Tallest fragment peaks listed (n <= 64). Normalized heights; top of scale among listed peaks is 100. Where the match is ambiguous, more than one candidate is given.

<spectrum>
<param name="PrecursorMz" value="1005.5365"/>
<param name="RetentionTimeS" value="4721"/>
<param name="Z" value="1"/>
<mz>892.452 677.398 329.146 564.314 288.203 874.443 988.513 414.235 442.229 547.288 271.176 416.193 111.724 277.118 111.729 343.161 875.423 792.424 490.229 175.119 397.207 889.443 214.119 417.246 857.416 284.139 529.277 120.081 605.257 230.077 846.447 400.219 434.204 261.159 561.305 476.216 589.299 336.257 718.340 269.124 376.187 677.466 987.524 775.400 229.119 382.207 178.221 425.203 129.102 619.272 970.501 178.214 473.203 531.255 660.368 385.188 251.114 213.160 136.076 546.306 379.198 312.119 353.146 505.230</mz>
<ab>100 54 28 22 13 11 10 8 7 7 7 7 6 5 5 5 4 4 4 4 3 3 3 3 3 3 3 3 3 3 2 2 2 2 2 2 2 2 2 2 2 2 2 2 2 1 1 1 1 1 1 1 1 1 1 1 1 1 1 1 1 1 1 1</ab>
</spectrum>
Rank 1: VNDIFERI [high, 99%]
Formula: C45H72N12O14
Calculated mass: 1004.5291 Da
Matched intensity: 55%
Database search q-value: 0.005
Neutral mass: 1004.529 Da
Fragment matches:
  120.08 F immonium
  214.12 b2
  229.12 DI internal
  230.08 ND internal
  261.16 IF internal
  277.12 FE internal
  288.20 y2
  329.15 b3
  343.16 NDI internal
  376.19 DIF internal
  414.24 a4
  417.25 y3
  425.20 b4-NH3
  442.23 b4
  490.23 NDIF internal
  505.23 DIFE internal
  546.31 y4-H2O
  547.29 y4-NH3
  561.31 a5
  564.31 y4
  589.30 b5
  660.37 y5-NH3
  677.40 y5
  718.34 b6
  775.40 y6-NH3
  792.42 y6
  846.45 a7
  857.42 b7-NH3
  874.44 b7
  889.44 y7-NH3
  987.52 parent-H2O
  988.51 parent-NH3

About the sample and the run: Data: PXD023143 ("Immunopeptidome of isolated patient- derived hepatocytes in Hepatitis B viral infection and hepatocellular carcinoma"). Sample: Homo sapiens. Experimental condition: extract: HLA-I bound peptides (immunoprecipitation). Digestion enzyme: none used. Note that the data were acquired on Orbitrap Fusion Lumos with HCD fragmentation.